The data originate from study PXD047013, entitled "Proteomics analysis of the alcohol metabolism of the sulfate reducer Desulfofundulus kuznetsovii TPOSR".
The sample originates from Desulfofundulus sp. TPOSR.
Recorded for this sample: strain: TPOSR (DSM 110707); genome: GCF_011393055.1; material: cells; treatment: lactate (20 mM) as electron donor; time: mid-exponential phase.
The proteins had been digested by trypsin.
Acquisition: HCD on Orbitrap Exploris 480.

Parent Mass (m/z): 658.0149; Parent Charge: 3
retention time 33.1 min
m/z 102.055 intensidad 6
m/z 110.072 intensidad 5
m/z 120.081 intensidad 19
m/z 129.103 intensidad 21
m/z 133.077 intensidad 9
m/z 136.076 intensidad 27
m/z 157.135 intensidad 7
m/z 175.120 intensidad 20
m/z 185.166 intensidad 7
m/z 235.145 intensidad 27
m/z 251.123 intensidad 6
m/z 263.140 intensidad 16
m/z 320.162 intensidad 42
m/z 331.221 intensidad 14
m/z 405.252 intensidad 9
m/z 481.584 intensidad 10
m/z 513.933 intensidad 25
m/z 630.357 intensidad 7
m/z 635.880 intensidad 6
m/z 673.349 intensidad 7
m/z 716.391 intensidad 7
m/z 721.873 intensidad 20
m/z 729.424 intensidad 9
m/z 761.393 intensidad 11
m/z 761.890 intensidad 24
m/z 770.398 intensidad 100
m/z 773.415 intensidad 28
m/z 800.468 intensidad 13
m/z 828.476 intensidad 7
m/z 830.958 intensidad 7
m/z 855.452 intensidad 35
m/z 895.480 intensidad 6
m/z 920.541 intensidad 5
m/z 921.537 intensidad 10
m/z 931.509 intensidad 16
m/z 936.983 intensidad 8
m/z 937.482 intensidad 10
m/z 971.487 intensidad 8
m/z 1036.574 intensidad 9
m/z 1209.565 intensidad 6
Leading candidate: VYGLPPGLGSYVHWDRR - 0.99
PTMs: none | Calculated monoisotopic mass: 1971.0115 Da | Error: +5.8 ppm | Share of listed intensity explained: 58% | Backbone bonds with an ion: 8 of 16 | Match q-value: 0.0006 | Measured neutral mass: 1971.023 Da | Order taken from the database: G7-D15
Peak labels:
770.398 y13++
320.162 b3
855.452 y15++
136.076 imm. Y
235.145 a2
761.890 y13-NH3++
175.120 y1
721.873 y12++
263.140 b2
331.221 y2
761.393 y13-H2O++
937.482 y16++ 13C
936.983 y16++
673.349 y11++
110.072 imm. H